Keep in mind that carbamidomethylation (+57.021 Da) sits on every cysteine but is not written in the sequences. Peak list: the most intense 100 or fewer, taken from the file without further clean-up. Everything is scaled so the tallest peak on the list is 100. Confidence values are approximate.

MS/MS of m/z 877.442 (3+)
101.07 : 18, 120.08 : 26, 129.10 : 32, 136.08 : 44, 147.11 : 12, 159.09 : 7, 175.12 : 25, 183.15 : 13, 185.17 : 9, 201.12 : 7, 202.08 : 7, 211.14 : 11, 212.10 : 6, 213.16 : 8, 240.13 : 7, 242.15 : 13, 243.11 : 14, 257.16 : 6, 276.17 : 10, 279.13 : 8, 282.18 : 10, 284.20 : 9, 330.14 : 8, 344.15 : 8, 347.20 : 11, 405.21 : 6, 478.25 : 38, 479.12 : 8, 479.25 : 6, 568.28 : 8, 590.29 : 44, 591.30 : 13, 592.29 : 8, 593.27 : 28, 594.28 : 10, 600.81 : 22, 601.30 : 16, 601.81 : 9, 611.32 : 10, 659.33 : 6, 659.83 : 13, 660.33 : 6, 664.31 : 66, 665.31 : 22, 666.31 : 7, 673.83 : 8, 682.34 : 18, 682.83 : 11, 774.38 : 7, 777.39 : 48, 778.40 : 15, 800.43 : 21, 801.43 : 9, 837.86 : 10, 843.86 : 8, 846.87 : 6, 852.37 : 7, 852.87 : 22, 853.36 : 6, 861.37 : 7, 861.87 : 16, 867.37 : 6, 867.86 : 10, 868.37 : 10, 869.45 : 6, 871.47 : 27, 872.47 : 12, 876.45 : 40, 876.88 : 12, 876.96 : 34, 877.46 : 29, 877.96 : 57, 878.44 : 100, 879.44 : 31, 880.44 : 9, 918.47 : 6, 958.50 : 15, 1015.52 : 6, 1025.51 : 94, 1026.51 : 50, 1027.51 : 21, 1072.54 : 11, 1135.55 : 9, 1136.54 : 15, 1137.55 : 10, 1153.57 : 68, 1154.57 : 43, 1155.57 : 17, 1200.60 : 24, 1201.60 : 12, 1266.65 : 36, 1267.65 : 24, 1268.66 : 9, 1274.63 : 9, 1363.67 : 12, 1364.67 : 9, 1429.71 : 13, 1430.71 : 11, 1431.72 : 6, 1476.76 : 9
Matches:
1) KQFGEPLASNQYLQFTLADMATR via the M+1 peak: fairly high, 90%
Mods: none
Elemental formula: C117H181N31O36S
Monoisotopic mass: 2628.3006 Da
Matched intensity: 66%
Bonds covered: 17 of 22
Protein: Isobutyryl-CoA dehydrogenase, mitochondrial (ACAD8, Q9UKU7)
Residues: 303-325
Organism: Homo sapiens
Order not fixed by the main ion series: K1-Q2, F3-E5, P6-L7, F15-T16
Marked peaks: 175.12 y1, 276.17 y2, 347.20 y3, 478.25 y4, 593.27 y5, 664.31 y6, 777.39 y7, 1025.51 y9, 1153.57 y10, 1266.65 y11, 1429.71 y12, 257.16 b2, 590.29 b5, 800.43 b7, 871.47 b8, 958.50 b9, 1072.54 b10, 1200.60 b11, 600.81 b11++, 1363.67 b12, 682.34 b12++, 1476.76 b13, 1135.55 y10-H2O, 1136.54 y10-NH3, 568.28 y10-H2O++, 240.13 b2-NH3, 673.83 b12-NH3++, 183.15 internal-PL-CO, 202.08 internal-SN, 211.14 internal-PL, 242.15 internal-LQ, 243.11 internal-NQ, 282.18 internal-PLA, 330.14 internal-SNQ, 405.21 internal-QYL, 611.32 internal-PLASNQ, 101.07 imm. Q, 120.08 imm. F, 136.08 imm. Y, 479.25 y4 iso1, 591.30 b5 iso1, 601.30 b11++ iso1, 601.81 b11++ iso2, 665.31 y6 iso1, 666.31 y6 iso2, 682.83 b12++ iso1, 778.40 y7 iso1, 801.43 b7 iso1, 872.47 b8 iso1, 1026.51 y9 iso1, 1027.51 y9 iso2, 1137.55 y10-NH3 iso1, 1154.57 y10 iso1, 1155.57 y10 iso2, 1201.60 b11 iso1, 1267.65 y11 iso1, 1268.66 y11 iso2, 1364.67 b12 iso1, 1430.71 y12 iso1, 1431.72 y12 iso2

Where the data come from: Origin (species): Homo sapiens. The sample: material: bladder tissue; method: LC-MS/MS, Q Exactive HF. For digestion, trypsin was used. Fragmented using HCD.